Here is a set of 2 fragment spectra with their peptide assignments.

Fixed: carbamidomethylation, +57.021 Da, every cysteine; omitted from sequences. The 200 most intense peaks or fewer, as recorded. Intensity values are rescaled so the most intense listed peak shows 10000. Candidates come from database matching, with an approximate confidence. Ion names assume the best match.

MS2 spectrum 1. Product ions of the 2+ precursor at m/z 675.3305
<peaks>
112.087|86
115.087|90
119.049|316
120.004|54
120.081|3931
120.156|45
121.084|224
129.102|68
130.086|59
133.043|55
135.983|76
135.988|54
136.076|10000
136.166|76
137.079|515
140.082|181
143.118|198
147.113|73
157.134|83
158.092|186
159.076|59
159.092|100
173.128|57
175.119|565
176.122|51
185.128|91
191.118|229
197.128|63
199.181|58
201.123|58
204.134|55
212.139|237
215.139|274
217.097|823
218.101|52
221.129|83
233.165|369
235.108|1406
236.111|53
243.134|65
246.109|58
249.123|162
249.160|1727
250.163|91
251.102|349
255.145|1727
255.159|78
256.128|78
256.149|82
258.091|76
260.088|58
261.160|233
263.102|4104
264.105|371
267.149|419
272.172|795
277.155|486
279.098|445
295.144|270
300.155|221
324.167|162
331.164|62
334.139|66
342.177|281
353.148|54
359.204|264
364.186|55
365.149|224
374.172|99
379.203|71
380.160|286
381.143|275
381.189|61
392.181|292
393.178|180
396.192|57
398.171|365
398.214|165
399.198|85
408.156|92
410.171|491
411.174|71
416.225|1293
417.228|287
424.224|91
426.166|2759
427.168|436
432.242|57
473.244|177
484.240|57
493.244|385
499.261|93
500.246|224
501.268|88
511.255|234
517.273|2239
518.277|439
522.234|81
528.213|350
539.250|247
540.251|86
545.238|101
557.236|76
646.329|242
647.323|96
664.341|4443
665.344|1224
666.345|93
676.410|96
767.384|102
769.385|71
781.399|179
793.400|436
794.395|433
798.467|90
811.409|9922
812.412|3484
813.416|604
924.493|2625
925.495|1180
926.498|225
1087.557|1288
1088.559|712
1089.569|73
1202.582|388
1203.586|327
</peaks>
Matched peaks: 112.087 (immonium R-NH3) | 120.081 (immonium F) | 121.084 (immonium F isotope) | 136.076 (immonium Y) | 137.079 (immonium Y isotope) | 158.092 (y_1-NH3+) | 159.076 (internal TG) | 175.119 (y_1+) | 176.122 (y_1+ isotope) | 221.129 (internal FT-CO) | 233.165 (internal IF-CO) | 235.108 (a_2+) | 236.111 (a_2+ isotope) | 246.109 (internal TGS) | 249.123 (internal FT) | 249.160 (internal YI-CO) | 250.163 (internal YI-CO isotope) | 251.102 (internal DY-CO) | 255.145 (y_2-NH3+) | 256.149 (y_2-NH3+ isotope) | 261.160 (internal IF) | 263.102 (b_2+) | 264.105 (b_2+ isotope) | 267.149 (internal FF-CO) | 272.172 (y_2+) | 277.155 (internal YI) | 279.098 (internal DY) | 295.144 (internal FF) | 342.177 (y_3-NH3+) | 359.204 (y_3+) | 392.181 (internal DYI) | 393.178 (internal FTGS) | 396.192 (internal FFT) | 398.171 (a_3+) | 398.214 (y_4-H2O+) | 399.198 (y_4-NH3+) | 408.156 (b_3-H2O+) | 416.225 (y_4+) | 417.228 (y_4+ isotope) | 424.224 (internal YIF) | 426.166 (b_3+) | 427.168 (b_3+ isotope) | 499.261 (y_5-H2O+) | 500.246 (y_5-NH3+) | 511.255 (a_4+) | 517.273 (y_5+) | 518.277 (y_5+ isotope) | 539.250 (b_4+) | 540.251 (b_4+ isotope) | 646.329 (y_6-H2O+) | 664.341 (y_6+) | 665.344 (y_6+ isotope) | 666.345 (y_6+ 2nd isotope) | 793.400 (y_7-H2O+) | 811.409 (y_7+) | 812.412 (y_7+ isotope) | 813.416 (y_7+ 2nd isotope) | 924.493 (y_8+) | 925.495 (y_8+ isotope) | 926.498 (y_8+ 2nd isotope) | 1087.557 (y_9+) | 1088.559 (y_9+ isotope) | 1089.569 (y_9+ 2nd isotope) | 1202.582 (y_10+) | 1203.586 (y_10+ isotope)
Ranking:
* FDYIFFTGSPR (firm)
Molecular formula: C66H88N14O17
Matched intensity: 89%
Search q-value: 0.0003
Protein match: Aldehyde dehydrogenase family 3 member B1 (ALDH3B1, P43353)

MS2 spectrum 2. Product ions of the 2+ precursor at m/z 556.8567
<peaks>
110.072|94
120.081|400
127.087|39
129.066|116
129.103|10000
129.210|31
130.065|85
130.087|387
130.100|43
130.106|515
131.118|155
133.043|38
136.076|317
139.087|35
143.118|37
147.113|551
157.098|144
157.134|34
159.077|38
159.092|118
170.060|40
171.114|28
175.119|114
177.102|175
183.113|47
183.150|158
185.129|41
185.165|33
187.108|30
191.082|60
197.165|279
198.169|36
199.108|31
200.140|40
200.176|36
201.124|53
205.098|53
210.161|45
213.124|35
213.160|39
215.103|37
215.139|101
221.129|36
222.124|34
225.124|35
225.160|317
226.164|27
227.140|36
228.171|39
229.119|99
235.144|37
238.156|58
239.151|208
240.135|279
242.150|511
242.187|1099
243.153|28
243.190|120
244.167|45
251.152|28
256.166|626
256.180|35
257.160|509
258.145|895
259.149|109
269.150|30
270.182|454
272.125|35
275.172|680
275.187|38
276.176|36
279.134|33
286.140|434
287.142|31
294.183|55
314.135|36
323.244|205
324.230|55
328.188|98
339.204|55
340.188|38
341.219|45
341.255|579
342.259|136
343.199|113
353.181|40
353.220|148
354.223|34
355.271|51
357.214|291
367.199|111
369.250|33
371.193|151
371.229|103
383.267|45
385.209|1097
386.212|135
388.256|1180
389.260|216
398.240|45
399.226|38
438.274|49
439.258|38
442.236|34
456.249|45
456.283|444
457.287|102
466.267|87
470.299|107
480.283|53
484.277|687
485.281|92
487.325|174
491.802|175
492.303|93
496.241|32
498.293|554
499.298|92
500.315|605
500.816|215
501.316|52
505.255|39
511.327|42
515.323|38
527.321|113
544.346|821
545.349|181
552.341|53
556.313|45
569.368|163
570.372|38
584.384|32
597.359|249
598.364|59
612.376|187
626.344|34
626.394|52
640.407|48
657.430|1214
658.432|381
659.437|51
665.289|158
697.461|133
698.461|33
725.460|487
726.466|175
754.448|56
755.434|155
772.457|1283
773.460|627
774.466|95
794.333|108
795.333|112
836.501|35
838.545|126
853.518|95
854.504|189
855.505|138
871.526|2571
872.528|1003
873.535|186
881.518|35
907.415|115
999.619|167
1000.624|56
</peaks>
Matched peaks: 129.103 (y_1-H2O+) | 130.087 (y_1-NH3+) | 143.118 (internal LG-CO) | 147.113 (y_1+) | 157.098 (internal GV) | 171.114 (internal LG) | 185.165 (internal VL-CO) | 187.108 (internal VD-CO) | 200.176 (internal KV-CO) | 201.124 (internal DL-CO) | 213.160 (internal VL) | 215.103 (internal VD) | 225.160 (b_2-NH3+) | 226.164 (b_2-NH3+ isotope) | 228.171 (internal KV) | 229.119 (internal DL) | 242.150 (internal LQ) | 242.187 (b_2+) | 243.153 (internal LQ isotope) | 243.190 (b_2+ isotope) | 257.160 (y_2-H2O+) | 258.145 (y_2-NH3+) | 259.149 (y_2-NH3+ isotope) | 270.182 (internal LGV) | 275.172 (y_2+) | 276.176 (y_2+ isotope) | 286.140 (internal DLG) | 287.142 (internal DLG isotope) | 323.244 (b_3-H2O+) | 324.230 (b_3-NH3+) | 328.188 (internal VDL) | 341.219 (internal VLQ) | 341.255 (b_3+) | 342.259 (b_3+ isotope) | 343.199 (internal KVD) | 371.229 (y_3-NH3+) | 383.267 (internal LGVL) | 385.209 (internal VDLG) | 386.212 (internal VDLG isotope) | 388.256 (y_3+) | 389.260 (y_3+ isotope) | 398.240 (internal GVLQ) | 438.274 (b_4-H2O+) | 439.258 (b_4-NH3+) | 456.283 (b_4+) | 457.287 (b_4+ isotope) | 470.299 (y_4-NH3+) | 487.325 (y_4+) | 491.802 (y_9-NH3++) | 492.303 (y_9-NH3++ isotope) | 500.315 (y_9++) | 500.816 (y_9++ isotope) | 501.316 (y_9++ 2nd isotope) | 527.321 (y_5-NH3+) | 544.346 (y_5+) | 545.349 (y_5+ isotope) | 552.341 (b_5-NH3+) | 569.368 (b_5+) | 570.372 (b_5+ isotope) | 626.394 (b_6+) | 640.407 (y_6-NH3+) | 657.430 (y_6+) | 658.432 (y_6+ isotope) | 659.437 (y_6+ 2nd isotope) | 697.461 (a_7+) | 698.461 (a_7+ isotope) | 725.460 (b_7+) | 726.466 (b_7+ isotope) | 754.448 (y_7-H2O+) | 755.434 (y_7-NH3+) | 772.457 (y_7+) | 773.460 (y_7+ isotope) | 774.466 (y_7+ 2nd isotope) | 838.545 (b_8+) | 853.518 (y_8-H2O+) | 854.504 (y_8-NH3+) | 855.505 (y_8-NH3+ isotope) | 871.526 (y_8+) | 872.528 (y_8+ isotope) | 873.535 (y_8+ 2nd isotope) | 999.619 (y_9+) | 1000.624 (y_9+ isotope)
Ranking:
* LKVDLGVLQK (firm)
Molecular formula: C51H93N13O14
Matched intensity: 79%
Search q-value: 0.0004
Protein match: BPI fold-containing family A member 2 (BPIFA2, Q96DR5)
Probable second peptide in the scan: GFLECGICR, 2+, precursor 556.26. Ions: 175.119 (y_1+) | 205.098 (b_2+) | 505.255 (y_4+) | 665.289 (y_5+) | 794.333 (y_6+) | 907.415 (y_7+)

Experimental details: Organism(s): Homo sapiens. The proteins were cleaved with trypsin. The mass spectrometer used for acquisition was Q Exactive HF.